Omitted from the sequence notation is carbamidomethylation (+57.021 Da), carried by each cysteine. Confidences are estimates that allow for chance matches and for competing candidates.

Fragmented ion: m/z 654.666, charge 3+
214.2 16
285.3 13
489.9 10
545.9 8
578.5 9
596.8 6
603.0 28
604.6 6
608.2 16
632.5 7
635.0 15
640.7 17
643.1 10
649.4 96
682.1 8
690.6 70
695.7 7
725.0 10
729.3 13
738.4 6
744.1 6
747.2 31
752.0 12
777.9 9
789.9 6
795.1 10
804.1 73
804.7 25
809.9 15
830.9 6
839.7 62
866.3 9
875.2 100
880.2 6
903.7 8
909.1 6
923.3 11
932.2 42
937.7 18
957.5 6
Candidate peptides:
  VNAANIATNDERDKFAGR, probability 0.99
Monoisotopic mass: 1960.9715 Da; Matched intensity: 53%; Protein match: Sodium/potassium-transporting ATPase subunit beta (ATP1B2, A0ABM5EJF7); Location: 279-296; Observed mass: 1960.976 Da
Matched peaks: y5 = 578.5, y8^2 +ERD = 489.9, y10^2 +ND = 604.6, y12^2 +AT = 690.6, y13^2 +I = 747.2, y14^2 +N = 804.1, y15^2 +A = 839.7, y16^2 +A = 875.2, y17^2 +N = 932.2, b2 +VN = 214.2, b17^3 = 596.8, b3 or y3-H2O = 285.3

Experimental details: The material is from Pogona vitticeps. Digestion was done with trypsin. Instrument used: Orbitrap Fusion Lumos. Fragment tolerance: 0.5 m/z.